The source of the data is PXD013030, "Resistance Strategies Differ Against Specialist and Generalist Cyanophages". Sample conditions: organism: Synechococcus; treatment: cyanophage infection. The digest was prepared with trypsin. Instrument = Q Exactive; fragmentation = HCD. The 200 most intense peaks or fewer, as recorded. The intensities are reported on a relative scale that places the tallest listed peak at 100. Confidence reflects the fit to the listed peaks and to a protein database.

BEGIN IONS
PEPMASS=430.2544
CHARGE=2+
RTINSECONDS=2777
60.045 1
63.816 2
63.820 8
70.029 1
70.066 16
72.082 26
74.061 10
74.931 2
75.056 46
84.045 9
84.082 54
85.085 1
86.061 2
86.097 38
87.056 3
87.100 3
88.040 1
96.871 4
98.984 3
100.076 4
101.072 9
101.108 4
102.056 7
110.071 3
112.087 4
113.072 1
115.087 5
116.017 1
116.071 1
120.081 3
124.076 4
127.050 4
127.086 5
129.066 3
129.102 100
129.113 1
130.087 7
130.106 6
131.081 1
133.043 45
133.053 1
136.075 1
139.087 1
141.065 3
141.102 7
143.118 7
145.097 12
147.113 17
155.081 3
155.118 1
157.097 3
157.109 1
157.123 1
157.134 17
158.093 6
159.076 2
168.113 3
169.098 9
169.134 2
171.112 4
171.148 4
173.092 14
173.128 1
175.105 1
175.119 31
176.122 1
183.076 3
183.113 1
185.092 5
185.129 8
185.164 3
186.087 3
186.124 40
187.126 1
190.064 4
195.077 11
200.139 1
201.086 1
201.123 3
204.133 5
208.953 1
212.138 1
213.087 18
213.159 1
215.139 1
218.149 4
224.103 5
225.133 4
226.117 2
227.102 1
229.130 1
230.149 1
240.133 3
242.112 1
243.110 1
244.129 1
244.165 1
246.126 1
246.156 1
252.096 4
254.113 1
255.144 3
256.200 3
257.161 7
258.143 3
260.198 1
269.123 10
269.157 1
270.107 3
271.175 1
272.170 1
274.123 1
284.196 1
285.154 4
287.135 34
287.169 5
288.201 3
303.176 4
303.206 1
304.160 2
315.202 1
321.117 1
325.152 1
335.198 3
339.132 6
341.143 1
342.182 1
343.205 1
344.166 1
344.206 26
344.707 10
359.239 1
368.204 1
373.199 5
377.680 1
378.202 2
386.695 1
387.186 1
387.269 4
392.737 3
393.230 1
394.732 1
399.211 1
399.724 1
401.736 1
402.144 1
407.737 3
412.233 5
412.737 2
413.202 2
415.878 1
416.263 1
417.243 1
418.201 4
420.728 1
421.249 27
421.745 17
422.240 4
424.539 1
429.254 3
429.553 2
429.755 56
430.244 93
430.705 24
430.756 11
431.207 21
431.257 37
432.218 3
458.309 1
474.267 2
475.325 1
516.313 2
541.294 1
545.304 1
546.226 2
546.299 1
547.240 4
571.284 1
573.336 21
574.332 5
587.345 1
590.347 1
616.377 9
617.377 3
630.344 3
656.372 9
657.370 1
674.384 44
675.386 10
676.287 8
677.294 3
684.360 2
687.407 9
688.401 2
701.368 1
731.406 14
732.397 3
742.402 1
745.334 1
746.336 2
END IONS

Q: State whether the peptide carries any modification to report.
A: No reportable modification.

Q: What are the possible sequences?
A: GKTGEVLR
Confidence: highly likely

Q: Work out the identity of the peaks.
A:
175.119	y1
288.201	y2
387.269	y3
516.313	y4
573.336	y5
674.384	y6
186.124	b2
287.169	b3
157.109	y1-H2O
158.093	y1-NH3
271.175	y2-NH3
656.372	y6-H2O
392.737	y7-H2O++
393.230	y7-NH3++
168.113	b2-H2O
169.098	b2-NH3
269.157	b3-H2O
421.249	p-H2O++
421.745	p-NH3++
387.186	internal-TGEV
72.082	imm V
74.061	imm T
84.045	imm E-H2O
84.082	imm K-NH3
86.097	imm L/I
101.108	imm K
102.056	imm E
112.087	imm R-NH3
129.113	imm R
85.085	imm K-NH3 isotope
87.100	imm L/I isotope
176.122	y1 isotope
187.126	b2 isotope
657.370	y6-H2O isotope
675.386	y6 isotope

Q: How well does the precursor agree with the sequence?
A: The calculated m/z comes out at 430.2534, for an error of +2.2 ppm.

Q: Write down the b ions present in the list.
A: b2 and b3.

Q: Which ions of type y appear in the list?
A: y1, y2, y3, y4, y5 and y6.

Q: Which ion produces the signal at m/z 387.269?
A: Identity of m/z 387.269: y3 - the last 3 residues (VLR), charge 1+.